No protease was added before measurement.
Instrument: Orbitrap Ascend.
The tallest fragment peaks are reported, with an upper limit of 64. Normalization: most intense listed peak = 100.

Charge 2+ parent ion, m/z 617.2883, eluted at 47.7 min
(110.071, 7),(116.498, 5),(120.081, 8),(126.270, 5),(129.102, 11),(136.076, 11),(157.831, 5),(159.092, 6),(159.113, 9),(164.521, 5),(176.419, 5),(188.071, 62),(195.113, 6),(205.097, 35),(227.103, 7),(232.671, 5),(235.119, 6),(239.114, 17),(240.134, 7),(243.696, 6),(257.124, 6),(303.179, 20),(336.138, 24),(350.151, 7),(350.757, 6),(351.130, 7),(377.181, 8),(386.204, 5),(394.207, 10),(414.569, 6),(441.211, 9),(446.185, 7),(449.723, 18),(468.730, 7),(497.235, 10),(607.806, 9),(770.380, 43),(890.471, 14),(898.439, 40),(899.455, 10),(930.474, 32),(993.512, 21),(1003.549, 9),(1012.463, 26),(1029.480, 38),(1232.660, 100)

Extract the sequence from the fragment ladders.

A precursor at m/z 617.2883 with charge 2+ means a neutral mass of 1232.562 Da.

b series, read from the N-terminus, beginning at a proton (1.007):
b? 386.204: +385.197 = an unresolved gap
b? 770.380: +384.176 = an unresolved gap
b? 898.439: +128.059 = Q
b? 1029.480: +131.041 = M
The whole peptide (MH+ - H2O) lies 186.08 above the last b ion, matching W

So far the sequence reads [385.197][384.176]QMW, with masses in place of the unread parts.

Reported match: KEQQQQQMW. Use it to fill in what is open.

KEQ accounts for the 385.197 gap (calc. 385.196).
QQQ accounts for the 384.176 gap (calc. 384.176).
Its calculated mass is 1232.561 Da, and the precursor gives 1232.562.

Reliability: confident
Fragment annotation:
205.097 y_1
336.138 y_2
386.204 b_3
770.380 b_6
898.439 b_7
449.723 b_7++
1029.480 b_8
446.185 y_3-H2O
240.134 b_2-H2O
497.235 b_4-NH3
377.181 b_6-NH3++
441.211 b_7-NH3++
1012.463 b_8-NH3
159.092 Imm-W